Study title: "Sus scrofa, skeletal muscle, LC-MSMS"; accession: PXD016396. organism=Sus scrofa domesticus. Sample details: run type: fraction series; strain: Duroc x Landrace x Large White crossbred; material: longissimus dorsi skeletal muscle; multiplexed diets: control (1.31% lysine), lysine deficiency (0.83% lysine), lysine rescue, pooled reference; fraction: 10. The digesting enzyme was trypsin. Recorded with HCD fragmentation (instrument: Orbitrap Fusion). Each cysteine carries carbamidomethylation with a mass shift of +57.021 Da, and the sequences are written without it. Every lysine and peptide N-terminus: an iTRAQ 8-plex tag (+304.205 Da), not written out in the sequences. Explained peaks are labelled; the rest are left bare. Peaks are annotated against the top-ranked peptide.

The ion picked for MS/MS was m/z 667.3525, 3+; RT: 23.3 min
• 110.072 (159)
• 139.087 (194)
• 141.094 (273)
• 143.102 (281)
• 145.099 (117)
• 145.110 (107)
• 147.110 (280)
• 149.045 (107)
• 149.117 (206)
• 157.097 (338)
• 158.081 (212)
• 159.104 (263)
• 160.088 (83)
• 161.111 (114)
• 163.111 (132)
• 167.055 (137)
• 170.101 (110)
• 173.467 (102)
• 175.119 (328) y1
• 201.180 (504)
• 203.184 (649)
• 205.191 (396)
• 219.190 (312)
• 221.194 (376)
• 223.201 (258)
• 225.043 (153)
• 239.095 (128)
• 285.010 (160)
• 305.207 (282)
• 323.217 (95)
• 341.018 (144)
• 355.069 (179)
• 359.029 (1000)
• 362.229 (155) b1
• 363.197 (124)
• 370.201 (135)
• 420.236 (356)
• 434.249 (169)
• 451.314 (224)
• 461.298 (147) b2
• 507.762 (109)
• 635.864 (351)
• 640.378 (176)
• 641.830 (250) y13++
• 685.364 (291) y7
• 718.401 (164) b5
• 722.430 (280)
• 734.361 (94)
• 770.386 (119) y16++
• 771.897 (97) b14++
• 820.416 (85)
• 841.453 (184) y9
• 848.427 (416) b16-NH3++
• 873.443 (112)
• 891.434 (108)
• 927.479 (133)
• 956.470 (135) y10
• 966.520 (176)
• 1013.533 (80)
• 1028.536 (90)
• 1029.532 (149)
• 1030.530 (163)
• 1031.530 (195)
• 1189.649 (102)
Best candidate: GVAGEP(ox)GRDGVP(ox)GGP(ox)GLR
Est. probability: 40%
Also possible: another sequence or form (confidence 60%)
Observed mass: 1999.036 Da